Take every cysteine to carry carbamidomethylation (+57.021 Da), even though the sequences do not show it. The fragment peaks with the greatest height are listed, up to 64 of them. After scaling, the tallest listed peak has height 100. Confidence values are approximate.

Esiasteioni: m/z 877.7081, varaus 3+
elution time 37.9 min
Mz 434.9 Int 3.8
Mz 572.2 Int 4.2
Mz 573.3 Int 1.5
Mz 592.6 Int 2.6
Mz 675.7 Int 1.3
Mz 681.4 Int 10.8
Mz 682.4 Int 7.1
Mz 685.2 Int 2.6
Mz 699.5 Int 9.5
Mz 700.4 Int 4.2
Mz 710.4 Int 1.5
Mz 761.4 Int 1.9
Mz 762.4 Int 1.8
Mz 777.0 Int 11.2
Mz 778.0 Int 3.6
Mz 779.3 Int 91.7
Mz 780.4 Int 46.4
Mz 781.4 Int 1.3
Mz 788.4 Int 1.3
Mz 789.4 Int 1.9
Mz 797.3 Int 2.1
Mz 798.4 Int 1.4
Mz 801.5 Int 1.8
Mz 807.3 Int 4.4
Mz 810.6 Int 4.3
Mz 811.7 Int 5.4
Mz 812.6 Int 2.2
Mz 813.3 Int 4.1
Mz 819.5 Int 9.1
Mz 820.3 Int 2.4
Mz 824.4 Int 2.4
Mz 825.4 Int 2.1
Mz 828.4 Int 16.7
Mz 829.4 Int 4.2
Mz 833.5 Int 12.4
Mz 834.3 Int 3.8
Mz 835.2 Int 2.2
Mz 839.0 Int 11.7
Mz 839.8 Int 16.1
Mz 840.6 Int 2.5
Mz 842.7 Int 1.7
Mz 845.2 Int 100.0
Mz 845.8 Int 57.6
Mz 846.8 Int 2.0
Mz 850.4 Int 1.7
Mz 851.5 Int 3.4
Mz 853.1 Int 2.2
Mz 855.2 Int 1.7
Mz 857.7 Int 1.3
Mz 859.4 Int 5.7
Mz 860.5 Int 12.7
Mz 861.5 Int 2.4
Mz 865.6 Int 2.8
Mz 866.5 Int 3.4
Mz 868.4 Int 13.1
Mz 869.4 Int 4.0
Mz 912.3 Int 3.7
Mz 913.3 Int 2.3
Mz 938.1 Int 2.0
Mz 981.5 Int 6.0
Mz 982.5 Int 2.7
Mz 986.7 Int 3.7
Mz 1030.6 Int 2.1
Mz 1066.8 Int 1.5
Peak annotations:
572.2	y5
573.3	y5 isotope
777.0	y14^2
779.3	b8-18
780.4	b8-18 isotope
797.3	b8
833.5	b16-98^2
839.8	y22^3
845.2	precursor-98^3
860.5	y15^2
868.4	y8
869.4	y8 isotope
912.3	b9
913.3	b9 isotope
Plausible peptides:
1) GGSSEELHDS(+79.97)PRDNSDPAKPGNER, probability 0.85
Monoisotopic mass: 2630.0994 Da
Cleavages seen: 6 of 23
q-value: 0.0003
Protein's organism: Mus musculus

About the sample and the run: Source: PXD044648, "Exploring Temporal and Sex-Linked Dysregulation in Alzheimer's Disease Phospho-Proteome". Material from Mus musculus was analysed. Sample details: material: hippocampus; time: 9 months of age; extract: TiO2-enriched phosphopeptides. Proteins were subjected to digestion with trypsin. Tandem mass spectra were obtained on LTQ Orbitrap Elite by means of CID fragmentation. Fragments were measured at unit resolution, so match them within 0.5 m/z.